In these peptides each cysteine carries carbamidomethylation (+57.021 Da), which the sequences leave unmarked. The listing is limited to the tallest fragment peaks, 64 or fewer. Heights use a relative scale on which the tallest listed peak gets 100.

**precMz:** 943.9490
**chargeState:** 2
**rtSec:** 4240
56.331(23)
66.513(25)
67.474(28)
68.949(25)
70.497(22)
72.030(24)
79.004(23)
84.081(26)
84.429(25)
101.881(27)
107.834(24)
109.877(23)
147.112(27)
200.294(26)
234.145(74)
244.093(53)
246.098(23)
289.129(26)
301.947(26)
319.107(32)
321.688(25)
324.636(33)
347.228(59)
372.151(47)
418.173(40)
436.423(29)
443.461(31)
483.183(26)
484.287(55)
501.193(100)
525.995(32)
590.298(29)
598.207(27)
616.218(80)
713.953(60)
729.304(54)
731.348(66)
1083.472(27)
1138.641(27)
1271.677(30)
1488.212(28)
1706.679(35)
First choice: AGDQEDLITNVSCHLSK
Posterior probability: 0.99
Other contenders: none close
PTMs: only the fixed ones
Molecular formula: C77H127N23O30S
Calculated mass: 1885.8840 Da
Matched intensity: 48%
Backbone bonds with an ion: 10 of 16
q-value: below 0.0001
From protein: Catalase (CNAG_05256, J9VJW0)
Stretches of unproven order: A1-D3, I8-V11, S12-C13
Peak assignments: 147.112 = y1; 234.145 = y2; 347.228 = y3; 484.287 = y4; 731.348 = y6; 1271.677 = y11; 244.093 = b3; 372.151 = b4; 501.193 = b5; 616.218 = b6; 729.304 = b7; 483.183 = b5-H2O; 598.207 = b6-H2O; 84.081 = K-NH3 immonium

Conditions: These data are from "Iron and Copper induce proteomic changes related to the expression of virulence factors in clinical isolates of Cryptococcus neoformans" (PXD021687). The sample under study is from Cryptococcus neoformans VNI. Conditions of this sample: strain: clinical isolate 2807 (VNI); material: cytoplasmic protein extract of yeast cells; medium: minimal medium. The peptides come from proteins digested with trypsin. Acquisition was done on Q Exactive HF.